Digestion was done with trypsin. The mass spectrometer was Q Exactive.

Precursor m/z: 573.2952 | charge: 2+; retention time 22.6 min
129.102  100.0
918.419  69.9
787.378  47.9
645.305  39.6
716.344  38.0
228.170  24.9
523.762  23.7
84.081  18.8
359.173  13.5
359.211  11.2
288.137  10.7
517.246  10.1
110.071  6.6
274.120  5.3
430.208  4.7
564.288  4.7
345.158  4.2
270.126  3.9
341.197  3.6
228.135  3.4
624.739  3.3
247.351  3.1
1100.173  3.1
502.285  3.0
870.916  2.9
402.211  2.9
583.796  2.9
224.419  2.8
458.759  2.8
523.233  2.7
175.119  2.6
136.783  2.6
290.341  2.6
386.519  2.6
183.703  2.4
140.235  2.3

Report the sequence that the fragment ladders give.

With a charge of 2+, the precursor at m/z 573.2952 amounts to 1144.576 Da as a neutral molecule.

We read the y series from the C-terminus, starting from water plus a proton (19.018):
y1 175.119: +156.101 = R
y ion 517.246: +342.127 = a stretch of undetermined residues
y ion 645.305: +128.059 = a gap consistent with Q, or A + G
y ion 716.344: +71.039 = A
y ion 787.378: +71.034 = A
y ion 918.419: +131.041 = M
Subtract the last y ion from the whole peptide (MH+): 227.16 = a gap consistent with K + V

The b ions, taken from the N-terminus, build up from a proton (1.007):
b2 228.170: +227.163 = a gap consistent with K + V
b3 359.211: +131.041 = M

The steps fix <227.163>MAA<128.059><342.127>R, where a mass stands for residues that they leave open.

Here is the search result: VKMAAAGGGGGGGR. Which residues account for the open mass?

227.163 Da is VK, whose residues add up to 227.163.
128.059 Da is AG, whose residues add up to 128.059.
342.127 Da is GGGGGG, whose residues add up to 342.129.
Its calculated mass is 1144.577 Da, and the precursor gives 1144.576.

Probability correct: 0.99
Peaks accounted for: 918.419 y12+; 787.378 y11+; 645.305 y9+; 716.344 y10+; 228.170 b2+; 523.762 y13++; 84.081 immonium K-NH3; 359.211 b3+; 517.246 y7+; 274.120 internal-MAA; 564.288 precursor-H2O++; 345.158 internal-MAAA; 341.197 b3-H2O+; 175.119 y1+